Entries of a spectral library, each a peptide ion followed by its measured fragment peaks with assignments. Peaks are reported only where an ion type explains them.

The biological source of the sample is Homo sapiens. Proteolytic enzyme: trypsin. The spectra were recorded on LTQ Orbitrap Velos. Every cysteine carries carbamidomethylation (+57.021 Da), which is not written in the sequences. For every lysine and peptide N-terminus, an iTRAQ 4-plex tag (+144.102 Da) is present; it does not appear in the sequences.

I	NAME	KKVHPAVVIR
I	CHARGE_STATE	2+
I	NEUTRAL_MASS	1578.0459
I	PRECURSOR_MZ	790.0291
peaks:
110.0718:22[imm. H] 145.1092:21[cleaved tag] 158.0934:12[y1-NH3] 175.1200:100[y1] 268.1672:52[int(PAV)]
271.1780:13[y2-NH3] 288.2046:14[y2] 367.2360:32[int(PAVV)] 387.2735:15[y3] 417.3061:11[b1]
511.8491:29[b5²⁺] 547.3672:98[b6²⁺] 557.3816:10[y5] 596.8996:35[b7²⁺] 637.4062:10[y6-NH3]
654.4339:91[y6] 661.5123:26[a2] 689.5071:47[b2] 760.5819:32[a3] 890.5620:31[y8]
897.6420:23[a4] 925.6364:33[b4] 1162.7539:19[y9]
END
Estimated confidence: secure